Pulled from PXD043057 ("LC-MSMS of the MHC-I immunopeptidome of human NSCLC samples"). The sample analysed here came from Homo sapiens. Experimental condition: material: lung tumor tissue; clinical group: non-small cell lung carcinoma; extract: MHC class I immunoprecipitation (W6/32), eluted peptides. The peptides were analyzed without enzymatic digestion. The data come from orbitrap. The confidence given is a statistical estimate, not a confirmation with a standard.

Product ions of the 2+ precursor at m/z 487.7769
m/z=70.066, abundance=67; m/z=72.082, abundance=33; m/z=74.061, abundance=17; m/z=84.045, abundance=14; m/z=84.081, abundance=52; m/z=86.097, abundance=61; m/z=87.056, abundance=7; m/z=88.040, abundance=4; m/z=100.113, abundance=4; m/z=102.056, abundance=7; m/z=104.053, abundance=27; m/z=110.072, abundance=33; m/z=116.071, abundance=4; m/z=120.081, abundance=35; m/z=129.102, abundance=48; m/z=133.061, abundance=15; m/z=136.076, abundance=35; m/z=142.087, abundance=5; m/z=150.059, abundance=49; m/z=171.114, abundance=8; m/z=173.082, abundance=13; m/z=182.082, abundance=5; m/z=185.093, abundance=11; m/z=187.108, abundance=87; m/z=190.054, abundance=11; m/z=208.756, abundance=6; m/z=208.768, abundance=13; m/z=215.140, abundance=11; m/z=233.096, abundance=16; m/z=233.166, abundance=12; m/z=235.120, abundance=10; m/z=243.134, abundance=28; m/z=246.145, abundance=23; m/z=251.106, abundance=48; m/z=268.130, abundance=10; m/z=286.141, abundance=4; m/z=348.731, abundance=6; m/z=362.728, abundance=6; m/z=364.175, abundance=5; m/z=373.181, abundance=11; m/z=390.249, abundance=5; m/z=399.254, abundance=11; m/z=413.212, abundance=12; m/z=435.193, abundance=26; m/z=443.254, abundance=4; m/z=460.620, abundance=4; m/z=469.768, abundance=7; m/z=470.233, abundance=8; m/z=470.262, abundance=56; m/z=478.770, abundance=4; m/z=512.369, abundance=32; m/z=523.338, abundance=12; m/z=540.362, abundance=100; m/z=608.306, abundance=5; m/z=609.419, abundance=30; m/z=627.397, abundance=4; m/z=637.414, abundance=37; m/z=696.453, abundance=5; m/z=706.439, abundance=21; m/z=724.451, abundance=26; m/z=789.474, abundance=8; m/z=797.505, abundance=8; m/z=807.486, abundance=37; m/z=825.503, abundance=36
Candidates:
- KRVGVPSTM, 99%
PTMs: none; Monoisotopic mass: 973.5379 Da; Mass error: +1.4 ppm; Bond coverage: 4 of 8; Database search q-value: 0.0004
Annotated peaks: Imm-P (70.066) | Imm-V (72.082) | Imm-T (74.061) | Imm-K-NH3 (84.081) | Imm-M (104.053) | y(1) (150.059) | internal-PS (185.093) | y(2)-H2O (233.096) | y(2) (251.106) | internal-PST-H2O (268.130) | internal-PST (286.141) | b(7)^2 (362.728) | y(4) (435.193) | p-H2O^2 (478.770) | a(5) (512.369) | b(5)-NH3 (523.338) | b(5) (540.362) | a(6) (609.419) | b(6) (637.414) | a(7) (696.453) | b(7)-H2O (706.439) | b(7) (724.451) | a(8) (797.505) | b(8)-H2O (807.486) | b(8) (825.503)